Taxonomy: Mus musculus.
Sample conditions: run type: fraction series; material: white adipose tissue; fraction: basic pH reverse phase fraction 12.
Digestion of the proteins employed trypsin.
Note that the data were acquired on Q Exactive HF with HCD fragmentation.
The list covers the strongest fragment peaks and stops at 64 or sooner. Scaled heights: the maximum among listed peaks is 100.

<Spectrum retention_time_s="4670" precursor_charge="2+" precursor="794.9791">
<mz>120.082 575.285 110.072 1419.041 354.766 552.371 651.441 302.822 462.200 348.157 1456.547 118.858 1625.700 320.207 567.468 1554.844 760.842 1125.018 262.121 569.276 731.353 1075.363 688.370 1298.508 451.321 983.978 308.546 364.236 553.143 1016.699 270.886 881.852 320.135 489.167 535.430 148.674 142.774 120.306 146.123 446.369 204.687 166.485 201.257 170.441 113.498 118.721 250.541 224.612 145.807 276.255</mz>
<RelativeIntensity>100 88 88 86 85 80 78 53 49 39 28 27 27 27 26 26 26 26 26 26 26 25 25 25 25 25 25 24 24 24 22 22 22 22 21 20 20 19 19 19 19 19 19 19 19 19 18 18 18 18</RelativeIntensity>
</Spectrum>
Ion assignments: y1 +K(+304.21) = 451.321, y2 +T = 552.371, y3 +V = 651.441, b3 +(+42.01)-SAF = 348.157, b4 +N = 462.200, b5 +L = 575.285, b6 +L = 688.370, internal LLH = 364.236, immonium H = 110.072, immonium F = 120.082
Proposed peptide: (+42.01)-SAFNLLHLVTK(+304.21)
Confidence: confident
PTMs: acetylation on the N-terminus and a TMTpro tag on K11
Formula: C68[13C]7H122N16[15N]2O19
Calculated monoisotopic mass: 1587.9309 Da
Error: +8.0 ppm
Share of listed intensity explained: 36%
Taxon: Mus musculus
Order not shown by the fragments: S1-F3, H7-L8